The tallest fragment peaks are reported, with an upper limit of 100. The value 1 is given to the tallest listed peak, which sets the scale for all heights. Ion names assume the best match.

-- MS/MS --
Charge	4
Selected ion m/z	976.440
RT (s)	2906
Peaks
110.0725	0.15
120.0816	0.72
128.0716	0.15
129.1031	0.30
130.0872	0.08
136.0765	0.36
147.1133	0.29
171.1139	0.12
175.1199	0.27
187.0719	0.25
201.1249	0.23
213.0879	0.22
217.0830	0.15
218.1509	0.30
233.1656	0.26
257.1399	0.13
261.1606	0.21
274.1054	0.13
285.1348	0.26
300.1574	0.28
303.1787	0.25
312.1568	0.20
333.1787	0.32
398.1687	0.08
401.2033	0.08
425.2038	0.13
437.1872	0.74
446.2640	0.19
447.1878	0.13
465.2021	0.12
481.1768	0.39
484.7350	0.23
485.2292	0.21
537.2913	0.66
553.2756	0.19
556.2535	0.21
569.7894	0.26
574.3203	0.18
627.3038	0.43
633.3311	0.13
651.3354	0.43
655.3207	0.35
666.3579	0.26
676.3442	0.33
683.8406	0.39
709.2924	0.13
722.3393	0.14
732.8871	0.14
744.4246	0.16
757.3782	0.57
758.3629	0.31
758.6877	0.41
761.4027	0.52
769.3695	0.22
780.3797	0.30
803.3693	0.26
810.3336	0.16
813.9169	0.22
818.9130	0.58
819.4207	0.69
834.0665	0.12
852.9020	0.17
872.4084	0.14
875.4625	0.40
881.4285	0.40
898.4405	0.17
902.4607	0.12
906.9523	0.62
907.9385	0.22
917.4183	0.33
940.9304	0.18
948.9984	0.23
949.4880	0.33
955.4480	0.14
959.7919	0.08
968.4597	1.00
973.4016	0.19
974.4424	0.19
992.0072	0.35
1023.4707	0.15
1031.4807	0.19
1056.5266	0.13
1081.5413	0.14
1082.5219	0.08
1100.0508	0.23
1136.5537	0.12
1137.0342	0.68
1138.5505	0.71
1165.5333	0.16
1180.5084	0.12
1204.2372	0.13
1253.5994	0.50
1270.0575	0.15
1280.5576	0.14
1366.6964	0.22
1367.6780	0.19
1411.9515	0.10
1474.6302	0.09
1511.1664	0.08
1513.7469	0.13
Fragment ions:
  175.1199 y1
  303.1787 y3
  537.2913 y5
  651.3354 y6
  780.3797 y7
  881.4285 y8
  968.4597 y9
  484.7350 y9++
  1081.5413 y10
  569.7894 y11++
  1253.5994 y12
  627.3038 y12++
  683.8406 y13++
  1513.7469 y14
  757.3782 y14++
  813.9169 y15++
  906.9523 y17++
  992.0072 y19++
  1056.5266 y20++
  1100.0508 y21++
  898.4405 y17-NH3++
  274.1054 int DSA
  300.1574 int EGL
  401.2033 int LSEA
  110.0725 immonium H
  120.0816 immonium F
Best candidate: [+43.0058]-NIRLSEAAC[+57.0215]EDEDSASEGLGELFLDGLSTENPHGAR
Conf.: very likely, 90%
Calculated mass: 3901.7661 Da
Explained intensity: 34%
Organism: Homo sapiens
Neutral mass: 3901.731 Da
Order not fixed by the main ion series: N1-A15, G18-L19, G20-E21, P32-H33, G34-A35

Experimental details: Sample source (organism): Homo sapiens. The proteins had been digested by trypsin. Method used for fragmentation: HCD.